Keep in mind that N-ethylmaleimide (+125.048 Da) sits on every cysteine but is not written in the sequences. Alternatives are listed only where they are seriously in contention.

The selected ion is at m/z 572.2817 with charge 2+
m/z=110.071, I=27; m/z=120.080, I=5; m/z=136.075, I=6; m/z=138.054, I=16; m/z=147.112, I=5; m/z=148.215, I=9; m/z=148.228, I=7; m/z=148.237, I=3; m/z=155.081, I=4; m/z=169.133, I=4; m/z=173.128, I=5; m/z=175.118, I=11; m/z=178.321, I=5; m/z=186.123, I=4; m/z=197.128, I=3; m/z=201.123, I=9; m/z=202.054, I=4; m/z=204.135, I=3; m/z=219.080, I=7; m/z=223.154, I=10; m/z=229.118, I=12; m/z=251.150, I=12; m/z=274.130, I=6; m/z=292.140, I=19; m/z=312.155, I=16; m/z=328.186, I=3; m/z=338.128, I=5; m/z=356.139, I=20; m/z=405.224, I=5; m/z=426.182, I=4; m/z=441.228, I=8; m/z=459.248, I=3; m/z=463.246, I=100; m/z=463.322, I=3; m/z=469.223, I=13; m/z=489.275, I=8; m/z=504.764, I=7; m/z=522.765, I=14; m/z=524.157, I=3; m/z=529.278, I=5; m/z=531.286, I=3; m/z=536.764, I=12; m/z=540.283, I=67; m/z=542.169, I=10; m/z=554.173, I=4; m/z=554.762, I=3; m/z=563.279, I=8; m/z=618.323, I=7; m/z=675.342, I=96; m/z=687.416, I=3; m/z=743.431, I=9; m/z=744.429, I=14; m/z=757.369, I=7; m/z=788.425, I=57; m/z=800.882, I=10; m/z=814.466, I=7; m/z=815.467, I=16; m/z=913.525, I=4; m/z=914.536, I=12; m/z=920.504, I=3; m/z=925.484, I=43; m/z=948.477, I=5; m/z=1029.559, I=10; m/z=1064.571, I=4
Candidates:
#1 AM[+15.9949]HLGENTVR (confidence 99%)
Modifications: oxidation on M2; Calculated mass: 1142.5502 Da; Precursor error: -1.2 ppm; Share of listed intensity explained: 68%; Bond coverage: 7 of 9; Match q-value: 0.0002; Precursor neutral mass: 1142.549 Da; Peptide ends: one end was not made by the enzyme; Stretches of unproven order: N7-V9
Explained peaks:
m/z 175.118: y_1
m/z 489.275: y_4
m/z 618.323: y_5
m/z 675.342: y_6
m/z 788.425: y_7
m/z 925.484: y_8
m/z 463.246: y_8 2+
m/z 536.764: y_9 2+
m/z 219.080: b_2
m/z 356.139: b_3
m/z 469.223: b_4
m/z 504.764: y_9-CH4SO 2+
m/z 155.081: b_2-CH4SO
m/z 292.140: b_3-CH4SO
m/z 338.128: b_3-H2O
m/z 405.224: b_4-CH4SO
m/z 441.228: a_4
m/z 540.283: prec-CH4SO 2+
m/z 563.279: prec-H2O 2+
m/z 173.128: internal TV-CO
m/z 201.123: internal TV
m/z 223.154: internal HL-CO
m/z 251.150: internal HL
m/z 110.071: Imm-H

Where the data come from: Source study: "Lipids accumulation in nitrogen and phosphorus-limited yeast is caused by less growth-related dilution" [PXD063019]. Organisms in this study: Yarrowia lipolytica and Rhodotorula toruloides. Experimental condition: strain: IFO0880; material: cells; method: label-free data-dependent acquisition, Orbitrap Fusion Lumos. Proteins were digested with trypsin. Peptides were fragmented with HCD.